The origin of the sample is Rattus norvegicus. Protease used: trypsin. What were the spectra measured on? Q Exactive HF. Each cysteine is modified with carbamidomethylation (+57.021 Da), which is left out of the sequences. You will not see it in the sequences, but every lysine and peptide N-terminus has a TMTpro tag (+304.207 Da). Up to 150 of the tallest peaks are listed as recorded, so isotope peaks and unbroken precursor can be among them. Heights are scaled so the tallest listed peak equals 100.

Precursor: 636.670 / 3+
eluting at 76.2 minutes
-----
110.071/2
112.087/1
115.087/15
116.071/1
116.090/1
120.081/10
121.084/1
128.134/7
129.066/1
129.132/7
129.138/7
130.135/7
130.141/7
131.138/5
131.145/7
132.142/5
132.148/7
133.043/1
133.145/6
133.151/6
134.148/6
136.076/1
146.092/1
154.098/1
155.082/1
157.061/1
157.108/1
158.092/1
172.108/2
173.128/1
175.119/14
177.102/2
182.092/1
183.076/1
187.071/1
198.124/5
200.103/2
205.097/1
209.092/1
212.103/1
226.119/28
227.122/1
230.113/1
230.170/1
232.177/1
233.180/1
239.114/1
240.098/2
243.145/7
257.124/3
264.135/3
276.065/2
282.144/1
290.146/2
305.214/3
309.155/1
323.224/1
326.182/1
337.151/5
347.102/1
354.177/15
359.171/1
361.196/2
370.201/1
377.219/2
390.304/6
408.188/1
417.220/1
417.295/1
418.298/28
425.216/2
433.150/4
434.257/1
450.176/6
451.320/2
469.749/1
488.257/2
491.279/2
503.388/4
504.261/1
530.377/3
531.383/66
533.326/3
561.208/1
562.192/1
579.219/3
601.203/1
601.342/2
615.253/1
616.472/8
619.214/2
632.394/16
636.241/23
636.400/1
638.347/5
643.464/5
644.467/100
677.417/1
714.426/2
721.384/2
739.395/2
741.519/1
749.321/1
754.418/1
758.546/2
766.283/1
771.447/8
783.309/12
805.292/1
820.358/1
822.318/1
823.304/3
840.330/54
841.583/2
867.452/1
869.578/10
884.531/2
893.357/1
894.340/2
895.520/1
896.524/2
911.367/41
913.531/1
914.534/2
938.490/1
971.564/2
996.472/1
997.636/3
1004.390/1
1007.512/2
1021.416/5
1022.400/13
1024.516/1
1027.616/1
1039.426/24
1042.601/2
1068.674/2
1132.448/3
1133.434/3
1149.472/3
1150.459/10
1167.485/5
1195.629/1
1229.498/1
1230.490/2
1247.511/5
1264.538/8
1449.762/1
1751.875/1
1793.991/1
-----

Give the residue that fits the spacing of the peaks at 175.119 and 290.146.
The spacing comes out at 115.027. That corresponds to aspartate (D), residue mass 115.027.

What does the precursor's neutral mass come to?
1906.988 Da; that is (m/z − 1.00728) times 3.

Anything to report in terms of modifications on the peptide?
Modifications to report: none.

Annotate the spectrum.
y1 at 175.12; y2 at 290.15; y3 at 450.18; y4 at 579.22; y6 at 783.31; y7 at 840.33; y8 at 911.37; y9 at 1039.43; y10 at 1167.49; y11 at 1264.54; b1 at 418.30; b2 at 531.38; b3 at 644.47; b4 at 741.52; b5 at 869.58; b6 at 997.64; b7 at 1068.67; y1-H2O at 157.11; y1-NH3 at 158.09; y3-NH3 at 433.15; y4-H2O at 561.21; y4-NH3 at 562.19; y5-NH3 at 619.21; y6-NH3 at 766.28; y7-H2O at 822.32; y7-NH3 at 823.30; y8-H2O at 893.36; y8-NH3 at 894.34; y9-H2O at 1021.42; y9-NH3 at 1022.40; y10-H2O at 1149.47; y10-NH3 at 1150.46; y11-NH3 at 1247.51; a1 at 390.30; a2 at 503.39; a3 at 616.47; a5 at 841.58; int AG at 129.07; int QA-CO at 172.11; int GF-CO at 177.10; int GE at 187.07; int PQ-CO at 198.12; int QA at 200.10; int GF at 205.10; int PQ at 226.12; int QQ at 257.12; int CD at 276.07; int GEC at 347.10; int PQQ at 354.18; int PQQA at 425.22; immonium R-NH3 at 112.09; immonium F at 120.08; immonium C(cam) at 133.04; whole tag at 305.21; tag reporter at 128.13; tag reporter at 129.13; tag reporter at 129.14; tag reporter at 130.14; tag reporter at 130.14; tag reporter at 131.14; tag reporter at 131.15; tag reporter at 132.14; tag reporter at 132.15; tag reporter at 133.15; tag reporter at 133.15; tag reporter at 134.15; immonium F+i at 121.08; int PQ+i at 227.12

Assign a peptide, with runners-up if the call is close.
1. LLLPQQAGFGECDR | 99%
Likely interfering peptide: EGFTQASLGLLANQR [z=3] - y3 at 417.22; y4 at 488.26; b2 at 491.28; y5 at 601.34; b3 at 638.35; y6 at 714.43; b4 at 739.40; y7 at 771.45; b5 at 867.45; y8 at 884.53; b6 at 938.49; y9 at 971.56; y10 at 1042.60; b9 at 1195.63